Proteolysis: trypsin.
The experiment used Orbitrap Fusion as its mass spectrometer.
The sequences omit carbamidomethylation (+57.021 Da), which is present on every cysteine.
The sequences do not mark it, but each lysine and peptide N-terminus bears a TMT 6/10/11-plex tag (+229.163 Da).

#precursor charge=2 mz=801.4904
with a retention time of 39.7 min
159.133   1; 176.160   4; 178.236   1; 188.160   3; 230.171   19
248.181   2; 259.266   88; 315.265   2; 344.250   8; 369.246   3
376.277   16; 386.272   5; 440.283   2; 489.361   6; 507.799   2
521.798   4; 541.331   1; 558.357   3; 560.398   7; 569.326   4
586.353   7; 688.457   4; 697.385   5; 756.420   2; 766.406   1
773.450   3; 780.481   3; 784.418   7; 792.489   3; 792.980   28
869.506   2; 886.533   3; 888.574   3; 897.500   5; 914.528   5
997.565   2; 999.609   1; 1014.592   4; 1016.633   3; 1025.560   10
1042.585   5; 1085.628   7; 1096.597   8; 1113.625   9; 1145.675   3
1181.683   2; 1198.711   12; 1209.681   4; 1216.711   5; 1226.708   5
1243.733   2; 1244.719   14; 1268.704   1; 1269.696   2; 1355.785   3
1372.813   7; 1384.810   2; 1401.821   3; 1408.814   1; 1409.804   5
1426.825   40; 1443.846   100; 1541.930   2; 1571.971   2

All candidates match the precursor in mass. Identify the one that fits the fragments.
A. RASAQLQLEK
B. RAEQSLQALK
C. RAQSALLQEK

Pick B, RAEQSLQALK. Matched b and y ions stand at 5 for A, 15 for B and 5 for C.

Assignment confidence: 99%
Peak annotations:
376.277,y1 +K
489.361,y2 +L
560.398,y3 +A
688.457,y4 +Q
888.574,y6 +SL
1016.633,y7 +Q
1145.675,y8 +E
1216.711,y9 +A
386.272,b1 +R
586.353,b3 +AE
914.528,b6 +QSL
1042.585,b7 +Q
521.798,b7(2+)
1113.625,b8 +A
1226.708,b9 +L
999.609,y7-NH3
1198.711,y9-H2O
440.283,b2-NH3
569.326,b3-NH3
697.385,b4-NH3
784.418,b5-NH3
897.500,b6-NH3
1025.560,b7-NH3
1096.597,b8-NH3
1209.681,b9-NH3
558.357,a3
886.533,a6
1014.592,a7
1085.628,a8
792.489,prec-H2O(2+)
792.980,prec-NH3(2+)
230.171,tag ion